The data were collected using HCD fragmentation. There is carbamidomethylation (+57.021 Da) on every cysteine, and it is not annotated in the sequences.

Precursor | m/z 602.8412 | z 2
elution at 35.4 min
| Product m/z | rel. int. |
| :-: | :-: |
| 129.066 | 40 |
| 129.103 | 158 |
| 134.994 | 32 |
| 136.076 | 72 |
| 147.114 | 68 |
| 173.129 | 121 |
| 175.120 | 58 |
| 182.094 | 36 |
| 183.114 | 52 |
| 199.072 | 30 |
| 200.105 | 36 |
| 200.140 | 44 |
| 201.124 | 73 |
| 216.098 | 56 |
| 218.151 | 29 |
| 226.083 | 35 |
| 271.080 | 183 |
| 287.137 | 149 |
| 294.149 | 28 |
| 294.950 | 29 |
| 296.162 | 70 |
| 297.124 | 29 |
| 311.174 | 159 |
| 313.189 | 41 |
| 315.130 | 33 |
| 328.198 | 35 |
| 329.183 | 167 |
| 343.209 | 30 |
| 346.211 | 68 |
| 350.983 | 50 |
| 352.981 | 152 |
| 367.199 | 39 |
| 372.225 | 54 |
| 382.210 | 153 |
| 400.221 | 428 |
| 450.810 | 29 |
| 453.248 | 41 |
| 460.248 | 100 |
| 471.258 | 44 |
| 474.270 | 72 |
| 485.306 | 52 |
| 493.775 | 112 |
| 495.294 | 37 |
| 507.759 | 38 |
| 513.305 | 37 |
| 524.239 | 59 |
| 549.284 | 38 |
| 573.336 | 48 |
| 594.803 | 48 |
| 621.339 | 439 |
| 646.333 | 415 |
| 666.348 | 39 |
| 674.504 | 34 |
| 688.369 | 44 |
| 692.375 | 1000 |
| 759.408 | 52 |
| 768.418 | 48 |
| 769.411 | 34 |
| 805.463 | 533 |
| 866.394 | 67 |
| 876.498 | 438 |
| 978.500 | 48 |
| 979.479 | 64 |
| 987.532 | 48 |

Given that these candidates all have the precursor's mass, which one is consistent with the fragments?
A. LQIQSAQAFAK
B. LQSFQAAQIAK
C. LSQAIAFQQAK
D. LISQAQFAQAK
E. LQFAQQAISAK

Answer: C (LSQAIAFQQAK). Matches among the b and y ions: 4 for A, 5 for B, 14 for C, 8 for D and 4 for E.

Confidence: near certain, 99%
Labelled peaks:
692.375  y6
805.463  y7
621.339  y5
876.498  y8
400.221  b4
329.183  b3
311.174  y5^2
129.103  y1-18
382.210  b4-18
287.137  internal SQA
173.129  a2
201.124  b2
474.270  y4
147.114  y1
346.211  y3
216.098  internal SQ
372.225  a4
183.114  b2-18
987.532  b9
200.140  y2-18
313.189  internal QAI
513.305  b5
495.294  b5-18
200.105  internal QA
328.198  y3-18
218.151  y2